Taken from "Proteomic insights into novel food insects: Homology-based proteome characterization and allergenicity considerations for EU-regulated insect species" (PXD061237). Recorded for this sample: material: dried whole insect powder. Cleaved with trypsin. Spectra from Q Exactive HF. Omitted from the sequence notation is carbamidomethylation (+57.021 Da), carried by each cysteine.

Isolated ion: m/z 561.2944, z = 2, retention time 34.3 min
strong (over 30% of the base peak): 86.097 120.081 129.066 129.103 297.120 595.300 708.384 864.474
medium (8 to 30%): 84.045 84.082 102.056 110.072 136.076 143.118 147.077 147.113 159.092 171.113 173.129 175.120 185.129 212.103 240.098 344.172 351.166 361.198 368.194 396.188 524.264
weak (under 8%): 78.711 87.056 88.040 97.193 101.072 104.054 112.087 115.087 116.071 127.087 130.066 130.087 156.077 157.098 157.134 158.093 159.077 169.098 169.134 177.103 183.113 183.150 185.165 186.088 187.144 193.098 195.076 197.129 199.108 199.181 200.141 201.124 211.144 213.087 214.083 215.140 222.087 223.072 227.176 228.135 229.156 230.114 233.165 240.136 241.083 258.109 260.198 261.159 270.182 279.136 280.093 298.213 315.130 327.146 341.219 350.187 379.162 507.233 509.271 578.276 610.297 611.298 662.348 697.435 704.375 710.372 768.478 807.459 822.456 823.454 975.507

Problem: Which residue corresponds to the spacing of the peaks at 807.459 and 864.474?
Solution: A gap of 57.015 fits glycine (G), residue mass 57.021.

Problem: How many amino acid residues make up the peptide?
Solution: Peptide length = 9 residues.

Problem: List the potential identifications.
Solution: EQGVLAYWR, probability 0.99

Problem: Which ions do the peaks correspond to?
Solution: 84.045 is Imm-E-18, 86.097 is Imm-L/I, 101.072 is Imm-Q, 102.056 is a1, 112.087 is Imm-R-17, 129.103 is internal GV-28, 136.076 is Imm-Y, 157.098 is internal GV, 157.134 is internal LA-28, 158.093 is y1-17, 159.092 is Imm-W, 175.120 is y1, 185.129 is internal LA, 186.088 is internal QG, 230.114 is a2, 240.098 is b2-18, 241.083 is b2-17, 258.109 is b2, 270.182 is internal GVL, 297.120 is b3-18, 315.130 is b3, 341.219 is internal GVLA, 344.172 is y2-17, 361.198 is y2, 396.188 is b4-18, 507.233 is y3-17, 509.271 is b5-18, 524.264 is y3, 578.276 is y4-17, 595.300 is y4, 708.384 is y5, 807.459 is y6, 864.474 is y7, 975.507 is y8-17